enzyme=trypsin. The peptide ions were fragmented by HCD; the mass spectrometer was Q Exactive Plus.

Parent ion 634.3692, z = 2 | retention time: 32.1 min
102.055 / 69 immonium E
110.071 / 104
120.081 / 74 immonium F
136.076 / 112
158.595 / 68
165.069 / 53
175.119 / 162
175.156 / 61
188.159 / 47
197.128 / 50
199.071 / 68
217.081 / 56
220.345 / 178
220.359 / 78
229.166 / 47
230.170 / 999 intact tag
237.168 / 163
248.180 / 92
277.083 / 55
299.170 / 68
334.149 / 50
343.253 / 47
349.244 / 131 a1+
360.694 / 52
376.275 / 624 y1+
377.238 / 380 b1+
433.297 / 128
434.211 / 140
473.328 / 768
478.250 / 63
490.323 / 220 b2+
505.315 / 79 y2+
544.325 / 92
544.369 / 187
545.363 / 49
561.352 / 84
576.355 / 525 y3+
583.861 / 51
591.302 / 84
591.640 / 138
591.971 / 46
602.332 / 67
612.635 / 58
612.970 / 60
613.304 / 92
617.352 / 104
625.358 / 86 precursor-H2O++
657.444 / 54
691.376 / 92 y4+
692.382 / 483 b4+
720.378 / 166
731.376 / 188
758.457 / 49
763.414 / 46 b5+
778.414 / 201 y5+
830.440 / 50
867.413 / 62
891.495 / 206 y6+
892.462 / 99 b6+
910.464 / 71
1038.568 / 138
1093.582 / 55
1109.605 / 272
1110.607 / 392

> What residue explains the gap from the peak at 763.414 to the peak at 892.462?
The gap comes to 129.048. The residue that fits is glutamate (E), residue mass 129.043.

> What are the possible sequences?
#1 [TMT6plex]-FLSDAEK[TMT6plex], probability 99%

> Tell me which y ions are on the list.
y1, y2, y3, y4, y5 and y6.

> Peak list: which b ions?
b1, b2, b4, b5 and b6.

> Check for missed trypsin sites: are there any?
None.

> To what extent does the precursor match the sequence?
Calculated m/z: 634.3686; error: +1.0 ppm.